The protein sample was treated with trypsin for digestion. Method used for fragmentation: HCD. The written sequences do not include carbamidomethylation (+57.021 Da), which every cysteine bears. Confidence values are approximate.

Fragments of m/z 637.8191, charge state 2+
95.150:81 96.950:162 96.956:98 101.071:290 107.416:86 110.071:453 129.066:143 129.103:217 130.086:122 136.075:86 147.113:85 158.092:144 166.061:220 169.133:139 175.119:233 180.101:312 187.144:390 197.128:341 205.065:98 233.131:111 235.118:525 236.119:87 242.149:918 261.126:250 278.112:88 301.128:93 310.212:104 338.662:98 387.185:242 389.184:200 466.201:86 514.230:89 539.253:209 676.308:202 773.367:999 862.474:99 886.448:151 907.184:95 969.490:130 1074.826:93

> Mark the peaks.
a(2) (101.071), imm. H (110.071), b(2) (129.066), imm. Y (136.075), y(1)-NH3 (158.092), y(1) (175.119), int LM(ox)-CO (233.131), int PH (235.118), int PH iso1 (236.119), b(3) (242.149), int LM(ox) (261.126), int YN (278.112), int HY (301.128), y(5)(2+) (338.662), y(6)(2+) (387.185), b(4) (389.184), y(4) (539.253), y(5) (676.308), y(6) (773.367), y(7) (886.448), y(8)-CH4SO (969.490)

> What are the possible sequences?
GALM(ox)LPHYNSR [0.99]

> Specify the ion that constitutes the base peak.
That peak, m/z 773.367, is y(6): the last 6 residues (PHYNSR), charge 1+.

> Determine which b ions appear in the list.
b2, b3 and b4.

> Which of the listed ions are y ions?
y1, y4, y5, y6 and y7.